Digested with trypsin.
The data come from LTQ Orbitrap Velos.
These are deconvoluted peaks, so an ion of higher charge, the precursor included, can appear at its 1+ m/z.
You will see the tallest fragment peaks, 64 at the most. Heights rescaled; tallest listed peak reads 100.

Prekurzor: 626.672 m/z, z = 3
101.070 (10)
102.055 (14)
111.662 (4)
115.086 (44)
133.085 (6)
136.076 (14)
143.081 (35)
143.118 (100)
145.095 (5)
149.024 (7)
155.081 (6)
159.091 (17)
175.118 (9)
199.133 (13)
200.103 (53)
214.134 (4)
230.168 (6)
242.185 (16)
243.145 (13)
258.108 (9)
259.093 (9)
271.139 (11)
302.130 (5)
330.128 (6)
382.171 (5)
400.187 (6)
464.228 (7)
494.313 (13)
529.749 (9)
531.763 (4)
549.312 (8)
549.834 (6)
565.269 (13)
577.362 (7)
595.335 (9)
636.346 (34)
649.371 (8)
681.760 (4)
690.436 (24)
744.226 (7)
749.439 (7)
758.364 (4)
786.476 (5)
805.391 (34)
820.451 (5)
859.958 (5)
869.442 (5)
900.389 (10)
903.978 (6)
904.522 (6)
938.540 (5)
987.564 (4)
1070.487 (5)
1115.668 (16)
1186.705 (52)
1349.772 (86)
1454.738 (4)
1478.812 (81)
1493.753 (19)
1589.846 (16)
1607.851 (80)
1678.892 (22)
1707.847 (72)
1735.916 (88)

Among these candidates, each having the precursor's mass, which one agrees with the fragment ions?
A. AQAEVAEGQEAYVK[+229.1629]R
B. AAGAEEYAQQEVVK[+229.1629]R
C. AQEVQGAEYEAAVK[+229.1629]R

B
b and y ions matched in the spectrum: 8 for A, 14 for B and 4 for C.

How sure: high
Annotated peaks: {"Imm-Q": 101.070, "Imm-E": 102.055, "a(2)": 115.086, "Imm-Y": 136.076, "b(2)": 143.081, "y(1)": 175.118, "b(3)": 200.103, "cleaved tag": 230.168, "a(4)": 243.145, "QE internal": 258.108, "EE internal": 259.093, "b(4)": 271.139, "AEE internal": 330.128, "b(5)-H2O": 382.171, "b(5)": 400.187, "y(6)++": 494.313, "y(14)++": 903.978, "y(7)": 1115.668, "y(8)": 1186.705, "y(9)": 1349.772, "y(10)": 1478.812, "y(11)-H2O": 1589.846, "y(11)": 1607.851, "y(12)": 1678.892, "y(13)": 1735.916}